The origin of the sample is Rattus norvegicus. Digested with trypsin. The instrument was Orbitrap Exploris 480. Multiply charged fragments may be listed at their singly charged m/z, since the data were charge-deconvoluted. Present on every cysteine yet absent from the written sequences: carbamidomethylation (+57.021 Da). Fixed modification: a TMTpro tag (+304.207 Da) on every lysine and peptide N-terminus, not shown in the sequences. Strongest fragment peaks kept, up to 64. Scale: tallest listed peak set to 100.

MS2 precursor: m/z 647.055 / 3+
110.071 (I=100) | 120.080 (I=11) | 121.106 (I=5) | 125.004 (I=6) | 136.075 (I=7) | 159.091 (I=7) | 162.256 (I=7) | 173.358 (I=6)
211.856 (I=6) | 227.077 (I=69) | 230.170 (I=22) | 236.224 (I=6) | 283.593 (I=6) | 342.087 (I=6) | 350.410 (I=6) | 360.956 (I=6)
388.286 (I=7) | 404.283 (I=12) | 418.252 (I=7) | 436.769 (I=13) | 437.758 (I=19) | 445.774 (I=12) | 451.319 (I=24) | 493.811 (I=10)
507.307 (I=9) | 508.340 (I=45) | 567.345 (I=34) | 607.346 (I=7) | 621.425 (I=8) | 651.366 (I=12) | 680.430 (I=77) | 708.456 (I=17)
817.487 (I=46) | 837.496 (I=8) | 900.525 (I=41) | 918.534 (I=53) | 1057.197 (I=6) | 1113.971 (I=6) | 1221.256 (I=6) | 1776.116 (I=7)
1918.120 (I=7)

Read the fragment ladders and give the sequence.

Given a precursor m/z of 647.055 and a charge of 3+, the neutral mass equals 1938.143 Da.

y series, reading in from the C-terminus, initial value water plus a proton (19.018):
y1 451.319: +432.301 = K(+304.21)
y2 508.340: +57.021 = G
y3 621.425: +113.085 = L/I
y4 708.456: +87.031 = S
y5 837.496: +129.040 = E
Last y ion to whole peptide (MH+): 1101.65 = a gap that this step does not resolve

The b ions, taken from the N-terminus, build up from a proton (1.007):
b1 404.283: +403.276 = V with the terminal +304.21
b2 567.345: +163.062 = Y
b3 680.430: +113.085 = L/I
b4 817.487: +137.057 = H
b5 918.534: +101.047 = T

Between the cleavages of b 918.534 and y 837.496, by the precursor mass: 184.13 = possibly A + L/I (order not shown)

Sequence with mass gaps: VYLHT{184.13}ESLGK. Mass does not tell L from I, so L stands for either.

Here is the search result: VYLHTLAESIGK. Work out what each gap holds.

Gap 184.13 -> LA (184.121)
Whole peptide: calculated 1938.144 Da, measured 1938.143.

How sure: 99%
Peak identities: 451.319 = y1, 508.340 = y2, 621.425 = y3, 708.456 = y4, 837.496 = y5, 404.283 = b1, 567.345 = b2, 680.430 = b3, 817.487 = b4, 918.534 = b5, 900.525 = b5-H2O, 507.307 = b6-H2O^2, 607.346 = b8-H2O^2, 110.071 = imm H, 136.075 = imm Y